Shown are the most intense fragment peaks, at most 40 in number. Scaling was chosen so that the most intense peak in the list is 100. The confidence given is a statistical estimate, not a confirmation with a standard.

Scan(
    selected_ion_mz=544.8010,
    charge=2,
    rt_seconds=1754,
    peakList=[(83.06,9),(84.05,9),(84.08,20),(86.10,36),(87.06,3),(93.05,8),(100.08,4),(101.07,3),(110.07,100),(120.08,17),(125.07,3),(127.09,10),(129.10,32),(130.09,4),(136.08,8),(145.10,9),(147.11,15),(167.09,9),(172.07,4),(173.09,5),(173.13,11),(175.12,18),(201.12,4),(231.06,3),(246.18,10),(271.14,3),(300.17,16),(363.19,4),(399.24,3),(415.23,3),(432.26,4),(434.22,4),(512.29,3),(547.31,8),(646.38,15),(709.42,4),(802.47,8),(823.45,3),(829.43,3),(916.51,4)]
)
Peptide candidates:
1) ATNGVVLASEK	very high, 99%
Mods: none | Theoretical neutral mass: 1087.5873 Da | Error: +0.1 ppm | Explained intensity: 41% | Bond coverage: 7 of 10 | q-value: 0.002 | Protein match: Proteasome subunit alpha type (DPMN_075789, A0A9D3YL62) | Species: Dreissena polymorpha
Peak annotations: {"84.05": "Imm-E-18", "84.08": "Imm-K-17", "86.10": "Imm-L/I", "87.06": "Imm-N", "129.10": "y_1-18", "130.09": "y_1-17", "145.10": "a_2", "147.11": "y_1", "173.09": "b_2", "271.14": "int(NGV)", "363.19": "y_3", "434.22": "y_4", "547.31": "y_5", "646.38": "y_6", "802.47": "y_8", "916.51": "y_9"}

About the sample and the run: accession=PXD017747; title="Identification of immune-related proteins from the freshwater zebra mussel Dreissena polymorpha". Sample origin: Dreissena polymorpha. Digested with trypsin. Source instrument: Q Exactive HF.